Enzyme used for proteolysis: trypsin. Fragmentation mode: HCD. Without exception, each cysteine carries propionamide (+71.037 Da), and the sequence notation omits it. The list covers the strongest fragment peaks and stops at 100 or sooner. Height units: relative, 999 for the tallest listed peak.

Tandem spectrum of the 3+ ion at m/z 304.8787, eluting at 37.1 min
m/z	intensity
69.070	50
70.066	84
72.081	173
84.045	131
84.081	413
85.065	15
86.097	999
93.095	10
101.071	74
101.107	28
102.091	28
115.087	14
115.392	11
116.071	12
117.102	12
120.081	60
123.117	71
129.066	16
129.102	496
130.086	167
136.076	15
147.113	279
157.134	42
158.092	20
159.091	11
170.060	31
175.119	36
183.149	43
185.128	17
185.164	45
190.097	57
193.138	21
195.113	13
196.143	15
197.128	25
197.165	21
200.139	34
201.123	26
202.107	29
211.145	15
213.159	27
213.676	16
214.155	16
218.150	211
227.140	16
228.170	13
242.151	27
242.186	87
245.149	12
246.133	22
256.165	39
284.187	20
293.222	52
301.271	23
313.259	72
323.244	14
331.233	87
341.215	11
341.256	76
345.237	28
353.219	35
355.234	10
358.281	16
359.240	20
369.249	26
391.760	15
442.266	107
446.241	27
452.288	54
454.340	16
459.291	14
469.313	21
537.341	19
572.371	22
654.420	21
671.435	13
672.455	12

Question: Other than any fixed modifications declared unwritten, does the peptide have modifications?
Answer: No, nothing to report.

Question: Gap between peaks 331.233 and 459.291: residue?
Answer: The residue mass of glutamine (Q) is 128.059, which matches the gap of 128.058.

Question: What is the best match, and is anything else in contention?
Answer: LKVIQIAK
How sure: 0.99

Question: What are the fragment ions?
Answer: 147.113 is y1, 218.150 is y2, 331.233 is y3, 459.291 is y4, 572.371 is y5, 242.186 is b2, 341.256 is b3, 454.340 is b4, 129.102 is y1-H2O, 130.086 is y1-NH3, 200.139 is y2-H2O, 201.123 is y2-NH3, 442.266 is y4-NH3, 654.420 is y6-NH3, 391.760 is y7-NH3(2+), 323.244 is b3-H2O, 313.259 is a3, 157.134 is IA-CO internal, 185.128 is IA internal, 185.164 is VI-CO internal, 213.159 is VI internal, 214.155 is IQ-CO internal, 228.170 is KV internal, 242.151 is IQ internal, 341.215 is VIQ internal, 355.234 is IQI internal, 469.313 is KVIQ internal, 72.081 is immonium V, 84.045 is immonium Q-NH3, 84.081 is immonium K-NH3, 86.097 is immonium L/I, 101.071 is immonium Q, 101.107 is immonium K

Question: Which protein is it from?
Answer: Small ribosomal subunit protein uS3c (rps3, G9FI69, Phaeocystis antarctica), residues 109 to 116 (other genes whose proteins hold it: 1).

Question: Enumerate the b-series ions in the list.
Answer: b2, b3 and b4.